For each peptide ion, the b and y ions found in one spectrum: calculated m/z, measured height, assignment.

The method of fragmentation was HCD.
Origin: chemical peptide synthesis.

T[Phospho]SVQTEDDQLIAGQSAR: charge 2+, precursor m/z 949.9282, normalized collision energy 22
```
pico 175.1190 intens. 5 "y(1)"
pico 246.1561 intens. 8 "y(2)"
pico 333.1881 intens. 26 "y(3)"
pico 368.1217 intens. 9 "b(3)"
pico 461.2467 intens. 12 "y(4)"
pico 496.1803 intens. 3 "b(4)"
pico 518.2681 intens. 54 "y(5)"
pico 589.3052 intens. 100 "y(6)"
pico 597.2280 intens. 5 "b(5)"
pico 702.3893 intens. 36 "y(7)"
pico 726.2706 intens. 3 "b(6)"
pico 766.3710 intens. 56 "y(14) 2+"
pico 815.4734 intens. 18 "y(8)"
pico 815.9052 intens. 13 "y(15) 2+"
pico 859.4212 intens. 4 "y(16) 2+"
pico 943.5320 intens. 10 "y(9)"
pico 1058.5588 intens. 10 "y(10)"
pico 1173.5858 intens. 24 "y(11)"
pico 1197.4672 intens. 5 "b(10)"
pico 1302.6284 intens. 19 "y(12)"
pico 1310.5511 intens. 9 "b(11)"
pico 1381.5883 intens. 4 "b(12)"
pico 1403.6761 intens. 28 "y(13)"
pico 1531.7347 intens. 15 "y(14)"
```

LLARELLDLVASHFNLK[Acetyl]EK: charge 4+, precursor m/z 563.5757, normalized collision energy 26
```
pico 147.1128 intens. 2 "y(1)"
pico 227.1754 intens. 13 "b(2)"
pico 292.1818 intens. 2 "b(5) 2+"
pico 348.7238 intens. 4 "b(6) 2+"
pico 405.5558 intens. 1 "y(10) 3+"
pico 443.2505 intens. 1 "y(11) 3+"
pico 446.2609 intens. 2 "y(3)"
pico 462.7793 intens. 10 "b(8) 2+"
pico 479.2613 intens. 7 "y(7) 2+"
pico 519.2875 intens. 1 "y(13) 3+"
pico 522.7773 intens. 9 "y(8) 2+"
pico 558.2958 intens. 49 "y(9) 2+"
pico 583.3562 intens. 7 "b(5)"
pico 607.8300 intens. 49 "y(10) 2+"
pico 652.0301 intens. 1 "y(16) 3+"
pico 664.3721 intens. 21 "y(11) 2+"
pico 673.3879 intens. 4 "y(5)"
pico 675.7091 intens. 100 "y(17) 3+"
pico 696.4403 intens. 27 "b(6)"
pico 713.4038 intens. 50 "y(18) 3+"
pico 721.8856 intens. 56 "y(12) 2+"
pico 778.4276 intens. 9 "y(13) 2+"
pico 809.5244 intens. 6 "b(7)"
pico 820.4564 intens. 9 "y(6)"
pico 924.5513 intens. 20 "b(8)"
pico 957.5153 intens. 4 "y(7)"
pico 1037.6354 intens. 5 "b(9)"
pico 1044.5472 intens. 4 "y(8)"
pico 1115.5844 intens. 5 "y(9)"
```

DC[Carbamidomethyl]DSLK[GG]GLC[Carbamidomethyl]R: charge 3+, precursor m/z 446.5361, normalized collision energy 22
```
pico 175.1190 intens. 3 "y(1)"
pico 224.6205 intens. 1 "y(3) 2+"
pico 253.1312 intens. 3 "y(4) 2+"
pico 276.0649 intens. 19 "b(2)"
pico 335.1496 intens. 16 "y(2)"
pico 374.2001 intens. 50 "y(5) 2+"
pico 391.0918 intens. 7 "b(3)"
pico 417.1765 intens. 13 "b(6) 2+"
pico 430.7422 intens. 10 "y(6) 2+"
pico 445.6873 intens. 1 "b(7) 2+"
pico 448.2337 intens. 11 "y(3)"
pico 474.2582 intens. 10 "y(7) 2+"
pico 478.1238 intens. 13 "b(4)"
pico 505.2551 intens. 100 "y(4)"
pico 531.7717 intens. 36 "y(8) 2+"
pico 591.2079 intens. 12 "b(5)"
pico 611.7870 intens. 4 "y(9) 2+"
pico 747.3930 intens. 5 "y(5)"
pico 890.3672 intens. 1 "b(7)"
```

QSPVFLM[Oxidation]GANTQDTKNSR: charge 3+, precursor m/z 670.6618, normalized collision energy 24
```
pico 175.1190 intens. 3 "y(1)"
pico 216.0979 intens. 26 "b(2)"
pico 532.2599 intens. 5 "y(9) 2+"
pico 567.7785 intens. 5 "y(10) 2+"
pico 596.2892 intens. 44 "y(11) 2+"
pico 605.3365 intens. 3 "y(5)"
pico 669.8069 intens. 69 "y(12) 2+"
pico 720.3635 intens. 5 "y(6)"
pico 726.3490 intens. 74 "y(13) 2+"
pico 799.8832 intens. 77 "y(14) 2+"
pico 819.4069 intens. 3 "b(7)"
pico 849.4174 intens. 8 "y(15) 2+"
pico 897.9438 intens. 100 "y(16) 2+"
pico 941.4598 intens. 8 "y(17) 2+"
pico 1063.5127 intens. 5 "y(9)"
pico 1191.5713 intens. 3 "y(11)"
```

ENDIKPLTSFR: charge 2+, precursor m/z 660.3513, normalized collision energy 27
```
pico 359.1198 intens. 37 "b(3)"
pico 424.7531 intens. 7 "y(7) 2+"
pico 472.2038 intens. 10 "b(4)"
pico 481.2951 intens. 7 "y(8) 2+"
pico 538.8086 intens. 7 "y(9) 2+"
pico 595.8300 intens. 10 "y(10) 2+"
pico 720.4039 intens. 100 "y(6)"
pico 848.4988 intens. 27 "y(7)"
pico 961.5829 intens. 7 "y(8)"
```